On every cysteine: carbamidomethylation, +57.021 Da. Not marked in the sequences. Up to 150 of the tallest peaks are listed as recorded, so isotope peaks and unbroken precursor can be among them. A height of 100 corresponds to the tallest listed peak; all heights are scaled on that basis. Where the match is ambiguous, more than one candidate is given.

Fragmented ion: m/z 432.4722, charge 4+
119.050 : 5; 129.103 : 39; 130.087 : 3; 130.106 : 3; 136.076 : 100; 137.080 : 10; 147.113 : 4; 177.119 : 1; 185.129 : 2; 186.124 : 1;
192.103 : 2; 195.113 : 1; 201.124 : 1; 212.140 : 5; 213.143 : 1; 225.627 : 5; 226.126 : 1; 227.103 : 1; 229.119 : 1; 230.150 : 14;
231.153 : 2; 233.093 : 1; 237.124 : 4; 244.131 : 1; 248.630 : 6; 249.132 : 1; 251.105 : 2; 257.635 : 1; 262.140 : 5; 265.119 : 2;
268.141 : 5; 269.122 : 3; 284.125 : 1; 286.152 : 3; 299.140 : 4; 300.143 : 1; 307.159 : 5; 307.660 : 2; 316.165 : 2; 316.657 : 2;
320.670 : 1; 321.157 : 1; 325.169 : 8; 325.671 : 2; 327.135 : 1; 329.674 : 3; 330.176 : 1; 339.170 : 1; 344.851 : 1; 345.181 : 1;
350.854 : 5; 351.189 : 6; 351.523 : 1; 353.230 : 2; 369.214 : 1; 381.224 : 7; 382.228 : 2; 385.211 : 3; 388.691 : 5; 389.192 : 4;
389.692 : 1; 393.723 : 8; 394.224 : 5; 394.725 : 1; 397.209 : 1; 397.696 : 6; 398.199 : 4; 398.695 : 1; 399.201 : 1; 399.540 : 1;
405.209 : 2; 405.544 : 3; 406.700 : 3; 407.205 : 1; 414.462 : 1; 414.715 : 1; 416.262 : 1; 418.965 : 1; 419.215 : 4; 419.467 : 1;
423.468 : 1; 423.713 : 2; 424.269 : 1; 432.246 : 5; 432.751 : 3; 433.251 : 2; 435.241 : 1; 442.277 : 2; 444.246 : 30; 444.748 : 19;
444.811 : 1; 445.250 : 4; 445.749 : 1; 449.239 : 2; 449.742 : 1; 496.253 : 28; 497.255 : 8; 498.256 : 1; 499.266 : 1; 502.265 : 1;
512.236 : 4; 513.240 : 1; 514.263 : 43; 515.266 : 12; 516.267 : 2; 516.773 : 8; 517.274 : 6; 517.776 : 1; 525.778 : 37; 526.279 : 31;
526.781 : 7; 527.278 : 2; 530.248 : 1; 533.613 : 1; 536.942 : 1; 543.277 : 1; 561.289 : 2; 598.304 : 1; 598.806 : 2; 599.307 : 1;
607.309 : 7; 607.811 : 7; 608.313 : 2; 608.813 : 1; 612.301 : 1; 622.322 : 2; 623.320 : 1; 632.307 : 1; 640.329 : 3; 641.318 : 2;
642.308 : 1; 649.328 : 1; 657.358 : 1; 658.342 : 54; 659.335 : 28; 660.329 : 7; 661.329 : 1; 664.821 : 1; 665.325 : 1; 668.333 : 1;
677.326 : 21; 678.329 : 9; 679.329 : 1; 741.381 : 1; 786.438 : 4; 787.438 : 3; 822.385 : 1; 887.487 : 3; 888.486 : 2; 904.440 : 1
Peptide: ERLDYYTKPQ[+0.9840]GLDK
P(correct): 99%
Modifications: deamidation on Q10 | Theoretical neutral mass: 1725.8574 Da | From protein: Ankyrin repeat and MYND domain-containing protein 2 (ANKMY2, Q8IV38) | Taxon: Homo sapiens | Stretches of unproven order: E1-R2, Q10-L12
What each peak is:
- 136.076: imm. Y
- 658.342: y6
- 514.263: b4
- 129.103: y1-H2O
- 525.778: y9++
- 526.279: y9++ isotope
- 444.246: y8++
- 496.253: b4-H2O
- 677.326: b5
- 444.748: y8++ isotope
- 230.150: int(TK)
- 515.266: b4 isotope
- 137.080: imm. Y isotope
- 678.329: b5 isotope
- 497.255: b4-H2O isotope
- 393.723: y7++
- 516.773: y9-H2O++
- 607.811: y10++ isotope
- 381.224: b3-H2O
- 526.781: y9++ 2nd isotope
- 607.309: y10++
- 351.189: y9+++ isotope
- 517.274: y9-H2O++ isotope
- 248.630: b4-H2O++
- 350.854: y9+++
- 394.224: y7++ isotope
- 212.140: int(TK-H2O)
- 262.140: y2
- 268.141: b2-H2O
- 512.236: int(PQ[+0.9840]GLD)
- 786.438: y7
- 147.113: y1
- 237.124: int(YT-CO)
- 445.250: y8++ 2nd isotope
- 299.140: int(YY-CO)
- 286.152: b2
- 329.674: y6++
- 130.087: y1-NH3
- 269.122: b2-NH3
- 640.329: y6-H2O
- 130.106: y1-H2O isotope
- 787.438: y7 isotope
- 405.544: y10+++ isotope
- 385.211: y7-NH3++
- 887.487: y8
- 265.119: int(YT)
- 527.278: y9++ 3rd isotope
- 641.318: y6-NH3
- 516.267: b4 2nd isotope
- 405.209: y10+++
- 231.153: int(TK) isotope
- 382.228: b3-H2O isotope
- 561.289: y5
- 608.313: y10++ 2nd isotope
- 888.486: y8 isotope
- 679.329: b5 2nd isotope
- 397.209: int(PQ[+0.9840]GL)
- 330.176: y6++ isotope
- 227.103: int(PQ[+0.9840])
- 513.240: int(PQ[+0.9840]GLD) isotope
- 435.241: y8-H2O++
- 498.256: b4-H2O 2nd isotope
- 249.132: b4-H2O++ isotope
- 598.304: y10-H2O++
- 327.135: int(YY)
- 445.749: y8++ 3rd isotope
- 517.776: y9-H2O++ 2nd isotope
- 284.125: int(PQ[+0.9840]G)
- 339.170: b5++
- 543.277: y5-H2O
- 229.119: int(LD)
- 201.124: int(LD-CO)
- 394.725: y7++ 2nd isotope
- 665.325: y11++ isotope
- 664.821: y11++
- 213.143: int(TK-H2O) isotope
- 300.143: int(YY-CO) isotope
- 257.635: b4++
- 320.670: y6-H2O++
- 608.813: y10++ 3rd isotope
- 244.131: y2-H2O
- 351.523: y9+++ 2nd isotope
- 649.328: a5
- 822.385: b6-H2O

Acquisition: Sample species: Homo sapiens. Cleaved with trypsin. The data were collected using HCD fragmentation.